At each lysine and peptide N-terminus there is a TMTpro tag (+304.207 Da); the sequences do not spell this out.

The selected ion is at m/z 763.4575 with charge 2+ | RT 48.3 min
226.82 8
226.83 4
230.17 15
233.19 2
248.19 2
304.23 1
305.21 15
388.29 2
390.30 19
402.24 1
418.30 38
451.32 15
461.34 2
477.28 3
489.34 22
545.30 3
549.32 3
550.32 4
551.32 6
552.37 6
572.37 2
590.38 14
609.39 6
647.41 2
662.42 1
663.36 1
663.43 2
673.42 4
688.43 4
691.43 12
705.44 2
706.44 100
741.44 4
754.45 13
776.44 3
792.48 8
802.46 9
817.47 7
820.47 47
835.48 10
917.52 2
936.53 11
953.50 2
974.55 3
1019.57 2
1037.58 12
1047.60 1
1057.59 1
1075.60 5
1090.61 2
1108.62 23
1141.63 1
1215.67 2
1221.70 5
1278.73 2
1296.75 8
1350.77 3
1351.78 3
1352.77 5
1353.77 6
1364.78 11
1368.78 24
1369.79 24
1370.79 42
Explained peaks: 451.32: y1, 552.37: y2, 609.39: y3, 706.44: y4, 835.48: y5, 936.53: y6, 1037.58: y7, 1108.62: y8, 418.30: b1, 489.34: b2, 590.38: b3, 691.43: b4, 820.47: b5, 917.52: b6, 974.55: b7, 1075.60: b8, 688.43: y4-H2O, 817.47: y5-H2O, 1019.57: y7-H2O, 1090.61: y8-H2O, 572.37: b3-H2O, 673.42: b4-H2O, 802.46: b5-H2O, 1057.59: b8-H2O, 390.30: a1, 461.34: a2, 663.43: a4, 792.48: a5, 1047.60: a8, 754.45: prec-H2O++, 305.21: cleaved tag
Sequence: IATTEPGTK [99%]
Formula: C55[13C]14H118N12[15N]4O21 | Matched intensity: 67%

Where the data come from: enzyme=trypsin. MS used: Orbitrap Fusion Lumos.